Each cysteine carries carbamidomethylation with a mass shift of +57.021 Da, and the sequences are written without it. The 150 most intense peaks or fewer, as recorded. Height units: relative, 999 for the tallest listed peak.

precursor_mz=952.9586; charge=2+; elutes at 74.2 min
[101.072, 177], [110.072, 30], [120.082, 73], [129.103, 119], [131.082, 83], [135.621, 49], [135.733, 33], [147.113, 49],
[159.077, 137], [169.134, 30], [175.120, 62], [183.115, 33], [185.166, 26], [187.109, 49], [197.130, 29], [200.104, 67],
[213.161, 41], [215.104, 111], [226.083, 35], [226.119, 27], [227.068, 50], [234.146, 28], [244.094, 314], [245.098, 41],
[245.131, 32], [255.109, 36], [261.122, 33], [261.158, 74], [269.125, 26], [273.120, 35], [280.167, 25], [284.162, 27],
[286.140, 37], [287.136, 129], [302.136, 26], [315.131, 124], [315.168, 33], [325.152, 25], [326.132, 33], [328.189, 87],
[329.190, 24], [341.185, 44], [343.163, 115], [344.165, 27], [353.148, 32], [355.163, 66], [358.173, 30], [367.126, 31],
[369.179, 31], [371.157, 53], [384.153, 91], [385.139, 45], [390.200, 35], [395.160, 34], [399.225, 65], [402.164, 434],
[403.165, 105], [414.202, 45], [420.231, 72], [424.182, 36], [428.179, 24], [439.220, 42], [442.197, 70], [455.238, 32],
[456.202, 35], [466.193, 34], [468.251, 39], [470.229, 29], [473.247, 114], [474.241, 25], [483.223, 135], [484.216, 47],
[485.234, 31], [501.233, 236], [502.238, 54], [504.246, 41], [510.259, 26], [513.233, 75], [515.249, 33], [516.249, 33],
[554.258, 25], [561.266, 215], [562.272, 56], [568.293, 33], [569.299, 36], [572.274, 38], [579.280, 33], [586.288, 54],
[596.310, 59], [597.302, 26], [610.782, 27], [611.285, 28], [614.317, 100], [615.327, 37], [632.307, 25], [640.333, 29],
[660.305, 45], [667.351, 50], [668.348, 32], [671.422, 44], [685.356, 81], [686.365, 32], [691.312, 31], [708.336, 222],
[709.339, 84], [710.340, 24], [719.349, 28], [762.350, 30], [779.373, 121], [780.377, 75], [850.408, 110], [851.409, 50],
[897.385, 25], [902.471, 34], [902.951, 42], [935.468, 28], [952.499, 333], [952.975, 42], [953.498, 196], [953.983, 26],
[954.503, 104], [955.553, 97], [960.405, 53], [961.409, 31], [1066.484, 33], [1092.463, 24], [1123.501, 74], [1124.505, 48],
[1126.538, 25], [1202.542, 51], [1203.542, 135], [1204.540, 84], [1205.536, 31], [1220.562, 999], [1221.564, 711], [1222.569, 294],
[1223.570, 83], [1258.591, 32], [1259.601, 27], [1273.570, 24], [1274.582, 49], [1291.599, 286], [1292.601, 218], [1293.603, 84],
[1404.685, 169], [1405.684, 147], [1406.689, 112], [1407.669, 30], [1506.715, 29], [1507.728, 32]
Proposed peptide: SAQDVLAPGSEAAFGNENK
Estimated confidence: 99%
Modifications: none
Elemental formula: C80H125N23O31
Theoretical neutral mass: 1903.8912 Da
Neutral mass: 1903.903 Da
Peak labels:
147.11 y1
261.16 y2
390.20 y3
504.25 y4
561.27 y5
708.34 y6
779.37 y7
850.41 y8
1066.48 y10
1123.50 y11
1220.56 y12
610.78 y12²⁺
1291.60 y13
1404.69 y14
159.08 b2
287.14 b3
402.16 b4
501.23 b5
614.32 b6
685.36 b7
1126.54 b12
129.10 y1-H2O
691.31 y6-NH3
762.35 y7-NH3
1202.54 y12-H2O
1203.54 y12-NH3
1274.58 y13-NH3
269.13 b3-H2O
384.15 b4-H2O
385.14 b4-NH3
483.22 b5-H2O
596.31 b6-H2O
667.35 b7-H2O
131.08 a2
185.17 internal VL-CO
187.11 internal DV-CO
200.10 internal AQ
213.16 internal VL
215.10 internal DV
226.12 internal APG
244.09 internal QD
315.13 internal AQD
328.19 internal DVL
343.16 internal QDV
371.16 internal PGSE
399.23 internal DVLA
414.20 internal AQDV
442.20 internal PGSEA
513.23 internal PGSEAA
101.07 immonium Q
120.08 immonium F
245.10 internal QD isotope
329.19 internal DVL isotope
344.17 internal QDV isotope
403.17 b4 isotope
502.24 b5 isotope
562.27 y5 isotope
611.29 y12²⁺ isotope
668.35 b7-H2O isotope
686.37 b7 isotope
709.34 y6 isotope
710.34 y6 2nd isotope
780.38 y7 isotope
851.41 y8 isotope
1124.51 y11 isotope
1204.54 y12-NH3 isotope
1205.54 y12-NH3 2nd isotope
1221.56 y12 isotope
1222.57 y12 2nd isotope
1223.57 y12 3rd isotope
1292.60 y13 isotope
1293.60 y13 2nd isotope
1405.68 y14 isotope
1406.69 y14 2nd isotope

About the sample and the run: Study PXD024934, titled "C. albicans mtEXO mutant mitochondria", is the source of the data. Source species: Candida albicans. Experimental condition: material: isolated mitochondria; extract: FASP trypsin digest. The digest was prepared with trypsin. Recorded with HCD fragmentation (instrument: LTQ Orbitrap Elite).